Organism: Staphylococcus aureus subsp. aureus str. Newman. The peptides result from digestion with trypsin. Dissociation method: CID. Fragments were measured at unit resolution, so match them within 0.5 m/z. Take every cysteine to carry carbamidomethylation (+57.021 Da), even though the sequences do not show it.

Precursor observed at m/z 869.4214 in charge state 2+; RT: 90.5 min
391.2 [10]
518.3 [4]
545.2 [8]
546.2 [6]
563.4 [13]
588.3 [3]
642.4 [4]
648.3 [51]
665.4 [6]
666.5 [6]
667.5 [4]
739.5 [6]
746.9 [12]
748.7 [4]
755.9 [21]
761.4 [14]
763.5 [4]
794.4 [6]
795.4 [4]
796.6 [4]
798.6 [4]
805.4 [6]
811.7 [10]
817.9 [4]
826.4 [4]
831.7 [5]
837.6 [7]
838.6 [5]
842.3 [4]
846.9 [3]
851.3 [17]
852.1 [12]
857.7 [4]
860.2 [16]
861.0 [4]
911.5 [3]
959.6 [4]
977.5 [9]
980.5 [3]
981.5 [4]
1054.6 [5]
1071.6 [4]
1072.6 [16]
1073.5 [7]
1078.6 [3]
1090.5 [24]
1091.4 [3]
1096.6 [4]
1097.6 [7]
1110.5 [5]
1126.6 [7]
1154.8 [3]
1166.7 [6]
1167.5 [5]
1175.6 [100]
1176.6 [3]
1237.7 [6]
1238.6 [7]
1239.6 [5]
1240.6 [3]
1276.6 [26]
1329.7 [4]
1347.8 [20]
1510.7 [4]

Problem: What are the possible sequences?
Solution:
- NLYATPTSELPFDNR 0.90

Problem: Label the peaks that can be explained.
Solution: b3 at 391.2 | b5-H2O at 545.2 | b5 at 563.4 | y10(2+) at 588.3 | b6-H2O at 642.4 | y5 at 648.3 | y13-H2O(2+) at 746.9 | y13(2+) at 755.9 | y6 or b7 at 761.4 | precursor-H2O(2+) at 860.2 | y8 or b9 at 977.5 | b10-H2O at 1072.6 | y9 at 1078.6 | b10 at 1090.5 | b10 M+1 at 1091.4 | y10 at 1175.6 | y10 M+1 at 1176.6 | y11 at 1276.6 | y12-H2O at 1329.7 | y12 at 1347.8 | y13 at 1510.7

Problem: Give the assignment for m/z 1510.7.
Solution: m/z 1510.7 is labelled y13, which refers to the last 13 residues (YATPTSELPFDNR), charge 1+.

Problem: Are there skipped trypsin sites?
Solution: Missed cleavages: none.